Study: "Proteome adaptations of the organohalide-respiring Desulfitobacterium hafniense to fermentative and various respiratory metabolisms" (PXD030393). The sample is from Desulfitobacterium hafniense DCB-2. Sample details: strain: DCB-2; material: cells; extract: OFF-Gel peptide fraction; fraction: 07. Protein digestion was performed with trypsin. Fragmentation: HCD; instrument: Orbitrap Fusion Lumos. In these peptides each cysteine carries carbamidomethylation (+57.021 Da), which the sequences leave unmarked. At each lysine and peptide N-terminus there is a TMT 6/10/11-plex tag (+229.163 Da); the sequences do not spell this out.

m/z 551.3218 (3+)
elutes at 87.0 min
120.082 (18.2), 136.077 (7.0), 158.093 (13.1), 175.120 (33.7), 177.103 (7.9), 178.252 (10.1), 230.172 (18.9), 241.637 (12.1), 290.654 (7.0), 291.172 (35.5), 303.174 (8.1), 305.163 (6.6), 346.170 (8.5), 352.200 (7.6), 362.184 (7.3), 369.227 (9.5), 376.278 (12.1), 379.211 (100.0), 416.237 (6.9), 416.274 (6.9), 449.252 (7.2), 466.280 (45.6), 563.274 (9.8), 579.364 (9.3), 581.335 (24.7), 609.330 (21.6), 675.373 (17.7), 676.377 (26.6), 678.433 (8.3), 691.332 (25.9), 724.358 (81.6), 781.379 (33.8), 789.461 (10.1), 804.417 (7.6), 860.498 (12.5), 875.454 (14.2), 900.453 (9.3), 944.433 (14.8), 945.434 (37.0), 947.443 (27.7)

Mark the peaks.
175.120: y1 +R
369.227: y3 +PP
466.280: y4 +P
579.364: y5 +I
678.433: y6 +V
676.377: y12++
563.274: b3 +AM[Oxidation]D
691.332: b4 +Q
804.417: b5 +I
875.454: b6 +A
158.093: y1-NH3
352.200: y3-NH3
449.252: y4-NH3
230.172: intact tag

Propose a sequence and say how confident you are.
AM[Oxidation]DQIAVVIPPPR
Confidence: near certain, 99%
Alternative assignments: nothing close

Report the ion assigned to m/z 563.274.
m/z 563.274 represents b3, namely the first 3 residues (AMD), charge 1+.

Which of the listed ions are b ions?
b3, b4, b5 and b6.

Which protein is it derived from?
Pseudouridine synthase (Dhaf_4022, B8FT16), residues 84 to 96.